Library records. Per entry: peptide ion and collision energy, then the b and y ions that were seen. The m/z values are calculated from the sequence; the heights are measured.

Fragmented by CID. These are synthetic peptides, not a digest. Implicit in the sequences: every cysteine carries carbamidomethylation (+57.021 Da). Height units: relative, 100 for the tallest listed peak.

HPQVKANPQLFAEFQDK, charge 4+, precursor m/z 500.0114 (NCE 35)
557.312 (100) b10++;
444.579 (77) b12+++;
630.846 (73) b11++;
666.309 (71) y5+;
420.900 (65) b11+++;
371.877 (64) b10+++;
737.346 (63) y6+;
537.267 (45) y4+;
442.711 (38) y7++;
334.182 (34) b9+++;
487.593 (31) b13+++;
730.886 (23) b13++;
884.415 (20) y7+;
369.177 (18) y6++;
388.214 (8) b7++;
262.140 (5) y2+;
269.137 (5) y4++;
333.658 (5) y5++;
390.198 (5) y3+;
617.644 (5) b16+++;
997.499 (4) y8+;
235.119 (3) b2+;
579.302 (3) b15+++;
620.660 (3) y16+++;
462.246 (2) b4+;
611.809 (2) y10++;
363.178 (1) b3+;
436.741 (1) b8++;
804.420 (1) b14++;
817.930 (1) y14++

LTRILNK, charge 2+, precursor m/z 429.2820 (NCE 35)
711.451 (100) b6+;
597.408 (99) b5+;
244.166 (30) y4++;
372.740 (30) y6++;
261.156 (29) y2+;
147.113 (26) y1+;
371.240 (21) b3+;
484.324 (20) b4+;
643.425 (14) y5+;
744.473 (13) y6+;
374.240 (10) y3+;
487.324 (10) y4+;
215.139 (7) b2+;
242.666 (7) b4++;
322.216 (4) y5++;
356.229 (4) b6++;
299.208 (1) b5++

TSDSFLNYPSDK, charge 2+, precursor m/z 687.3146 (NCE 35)
446.225 (100) y4+;
723.331 (57) y6+;
836.415 (54) y7+;
609.288 (49) y5+;
928.405 (34) b8+;
1185.542 (25) y10+;
983.483 (20) y8+;
1070.515 (17) y9+;
651.298 (16) b6+;
538.214 (11) b5+;
765.341 (11) b7+;
593.275 (8) y10++;
391.146 (6) b4+;
349.172 (5) y3+;
636.791 (5) y11++;
304.114 (4) b3+;
1227.516 (4) b11+;
262.140 (3) y2+;
492.245 (3) y8++;
1025.457 (2) b9+;
1112.490 (1) b10+

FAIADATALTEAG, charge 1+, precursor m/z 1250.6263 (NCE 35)
1175.594 (100) b12+;
874.467 (42) b9+;
1104.557 (41) b11+;
975.515 (21) b10+;
761.383 (15) b8+;
1103.558 (9) y12+;
690.346 (5) b7+;
561.288 (3) y6+;
1032.521 (3) y11+;
518.261 (2) b5+;
733.373 (2) y8+;
848.400 (2) y9+;
919.437 (2) y10+

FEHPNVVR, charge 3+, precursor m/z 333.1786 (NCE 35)
292.679 (100) y5++;
425.730 (29) y7++;
414.177 (28) b3+;
361.209 (11) y6++;
274.187 (8) y2+;
373.256 (6) y3+;
584.352 (6) y5+;
313.140 (5) b5++;
487.299 (3) y4+;
277.118 (2) b2+;
175.119 (1) y1+;
362.674 (1) b6++

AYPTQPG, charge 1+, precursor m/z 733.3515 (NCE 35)
561.267 (100) b5+;
499.251 (46) y5+;
433.208 (2) b4+;
658.320 (2) b6+;
301.151 (1) y3+

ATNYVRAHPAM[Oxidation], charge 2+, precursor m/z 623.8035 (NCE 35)
913.464 (100) b8+;
334.143 (36) y3+;
541.281 (31) b10++;
542.239 (18) y5+;
505.762 (12) b9++;
537.761 (8) y9++;
457.236 (7) b8++;
776.405 (7) b7+;
797.409 (5) y7+;
588.285 (4) y10++;
698.340 (4) y6+;
960.472 (4) y8+;
237.090 (3) y2+;
705.368 (3) b6+;
471.202 (2) y4+;
1081.554 (2) b10+;
450.198 (1) b4+;
480.740 (1) y8++;
549.267 (1) b5+

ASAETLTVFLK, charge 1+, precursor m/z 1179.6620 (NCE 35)
607.381 (100) y5+;
821.513 (75) y7+;
506.334 (69) y4+;
407.265 (47) y3+;
720.465 (42) y6+;
920.472 (42) b9+;
773.404 (41) b8+;
1033.556 (36) b10+;
573.288 (31) b6+;
1021.593 (17) y9+;
674.336 (14) b7+;
950.556 (12) y8+;
460.204 (8) b5+;
1108.625 (8) y10+;
359.156 (5) b4+

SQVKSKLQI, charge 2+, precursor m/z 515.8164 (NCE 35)
216.098 (100) b2+;
716.466 (92) y6+;
815.535 (88) y7+;
588.372 (65) y5+;
450.269 (46) b8++;
315.166 (38) b3+;
771.472 (29) b7+;
408.271 (25) y7++;
501.340 (23) y4+;
658.388 (21) b6+;
260.160 (13) y2+;
443.261 (8) b4+;
472.300 (8) y8++;
530.293 (8) b5+;
899.531 (8) b8+;
373.245 (6) y3+;
386.240 (6) b7++;
329.698 (2) b6++;
358.737 (2) y6++

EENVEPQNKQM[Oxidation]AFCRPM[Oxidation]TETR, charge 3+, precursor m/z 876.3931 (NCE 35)
1013.966 (100) y16++;
1078.488 (28) y17++;
1176.506 (28) b19++;
844.389 (11) y13++;
276.167 (6) y2+;
780.342 (6) y12++;
781.351 (6) b13++;
601.246 (4) b5+;
901.411 (4) y14++;
1128.022 (4) y18++;
1185.043 (4) y19++;
373.135 (2) b3+;
716.312 (2) y11++

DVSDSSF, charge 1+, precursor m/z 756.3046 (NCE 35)
591.226 (100) b6+;
504.194 (59) b5+;
542.209 (41) y5+;
417.162 (16) b4+;
455.177 (6) y4+;
302.135 (4) b3+;
340.150 (4) y3+;
253.118 (2) y2+;
641.278 (1) y6+

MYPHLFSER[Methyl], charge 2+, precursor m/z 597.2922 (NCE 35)
450.240 (100) y7++;
899.473 (20) y7+;
665.362 (11) y5+;
552.278 (10) y4+;
401.714 (6) y6++;
531.772 (4) y8++;
642.307 (4) b5+;
802.421 (4) y6+;
295.111 (3) b2+;
189.135 (2) y1+;
405.209 (2) y3+;
529.223 (2) b4+;
789.375 (2) b6+;
1005.450 (2) b8+

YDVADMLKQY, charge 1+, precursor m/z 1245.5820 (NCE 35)
1064.508 (100) b9+;
808.355 (38) b7+;
967.492 (23) y8+;
695.271 (12) b6+;
936.450 (11) b8+;
438.235 (10) y3+;
682.359 (10) y5+;
551.319 (7) y4+;
797.386 (6) y6+;
868.423 (4) y7+;
564.230 (3) b5+;
1082.519 (3) y9+

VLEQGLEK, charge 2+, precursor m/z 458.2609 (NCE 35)
703.362 (100) y6+;
213.160 (27) b2+;
574.320 (14) y5+;
446.261 (11) y4+;
816.446 (11) y7+;
408.727 (8) y7++;
769.409 (6) b7+;
276.155 (5) y2+;
342.202 (5) b3+;
640.366 (4) b6+;
352.185 (3) y6++;
470.261 (3) b4+;
147.113 (2) y1+;
389.239 (2) y3+;
527.282 (1) b5+